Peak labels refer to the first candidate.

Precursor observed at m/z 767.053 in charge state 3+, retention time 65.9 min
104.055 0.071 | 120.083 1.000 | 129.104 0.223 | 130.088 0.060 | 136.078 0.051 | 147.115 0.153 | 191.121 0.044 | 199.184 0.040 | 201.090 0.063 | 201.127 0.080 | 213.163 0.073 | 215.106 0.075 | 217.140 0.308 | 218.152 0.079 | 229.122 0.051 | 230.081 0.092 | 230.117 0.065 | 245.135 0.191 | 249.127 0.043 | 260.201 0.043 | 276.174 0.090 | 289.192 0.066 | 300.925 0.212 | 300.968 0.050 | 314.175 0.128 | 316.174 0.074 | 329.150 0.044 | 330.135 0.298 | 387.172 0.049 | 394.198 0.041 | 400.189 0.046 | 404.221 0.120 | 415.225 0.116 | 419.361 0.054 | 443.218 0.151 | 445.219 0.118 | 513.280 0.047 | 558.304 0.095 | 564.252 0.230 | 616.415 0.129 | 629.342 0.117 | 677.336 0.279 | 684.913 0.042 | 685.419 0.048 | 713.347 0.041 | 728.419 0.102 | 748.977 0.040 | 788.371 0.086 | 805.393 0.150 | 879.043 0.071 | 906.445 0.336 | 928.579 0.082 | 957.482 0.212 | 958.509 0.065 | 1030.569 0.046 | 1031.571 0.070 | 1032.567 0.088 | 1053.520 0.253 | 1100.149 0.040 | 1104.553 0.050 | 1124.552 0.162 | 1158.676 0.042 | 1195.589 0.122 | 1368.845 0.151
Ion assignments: M immonium 104.055 | F immonium 120.083 | y1-H2O 129.104 | y1-NH3 130.088 | y1 147.115 | AE internal 201.090 | y2-NH3 201.127 | a2 217.140 | y2 218.152 | ND internal 230.081 | TQ internal 230.117 | b2 245.135 | FT internal 249.127 | y3 289.192 | LAE internal 314.175 | b3 316.174 | VND internal 329.150 | y7-H2O++ 394.198 | AVND internal 400.189 | y4 404.221 | b4 445.219 | b5 558.304 | y5 564.252 | b6 629.342 | y6 677.336 | b7 728.419 | y7-NH3 788.371 | y7 805.393 | y8 906.445 | b9 957.482 | y9 1053.520 | b10 1104.553 | y10 1124.552 | y11 1195.589
Candidate: MLAELAVNDFAAFTQLC(cam)DAAK
Confidence in the match: secure
Calculated mass: 2298.1024 Da; Explained intensity: 69%; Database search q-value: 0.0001; Source protein: Large ribosomal subunit protein bL20 (rplT, A0A1D2LY64); Residues: 94-114; Taxon: Brochothrix thermosphacta; Residues the ladder does not order: M1-L2, N8-D9

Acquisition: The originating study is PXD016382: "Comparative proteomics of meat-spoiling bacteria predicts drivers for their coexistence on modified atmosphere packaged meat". The digesting enzyme was trypsin. Fragment spectra were generated by HCD and measured on Q Exactive HF-X.